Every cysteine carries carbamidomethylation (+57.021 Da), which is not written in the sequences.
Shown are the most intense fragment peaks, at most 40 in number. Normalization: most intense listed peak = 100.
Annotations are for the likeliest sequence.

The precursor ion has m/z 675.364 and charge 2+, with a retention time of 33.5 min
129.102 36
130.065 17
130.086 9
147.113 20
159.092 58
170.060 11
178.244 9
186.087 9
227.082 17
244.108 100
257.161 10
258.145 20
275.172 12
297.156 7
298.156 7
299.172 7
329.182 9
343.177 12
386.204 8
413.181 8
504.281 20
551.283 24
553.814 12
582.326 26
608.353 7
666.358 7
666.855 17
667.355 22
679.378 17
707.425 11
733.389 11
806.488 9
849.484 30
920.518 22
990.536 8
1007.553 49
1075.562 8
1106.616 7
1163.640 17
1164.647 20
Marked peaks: 147.11 (y(1)), 275.17 (y(2)), 551.28 (y(4)), 679.38 (y(5)), 849.48 (y(7)), 920.52 (y(8)), 1007.55 (y(9)), 504.28 (y(9)(2+)), 1106.62 (y(10)), 553.81 (y(10)(2+)), 1163.64 (y(11)), 582.33 (y(11)(2+)), 244.11 (b(2)), 343.18 (b(3)), 1075.56 (b(10)), 129.10 (y(1)-H2O), 130.09 (y(1)-NH3), 257.16 (y(2)-H2O), 258.15 (y(2)-NH3), 386.20 (y(3)-H2O), 666.36 (prec-H2O(2+)), 666.86 (prec-NH3(2+)), 329.18 (int. SAGL), 159.09 (imm W), 667.36 (prec-NH3(2+) M+1), 1164.65 (y(11) M+1)
First choice: WGVSAGLKFEQK - 99%
Molecular formula: C63H96N16O17
Share of listed intensity explained: 81%
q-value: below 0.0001
Precursor neutral mass: 1348.713 Da

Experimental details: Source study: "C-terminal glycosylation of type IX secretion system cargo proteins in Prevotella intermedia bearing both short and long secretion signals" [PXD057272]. The specimen is from Prevotella intermedia ATCC 25611 = DSM 20706. Enzyme: trypsin. Instrument | Orbitrap Fusion Lumos.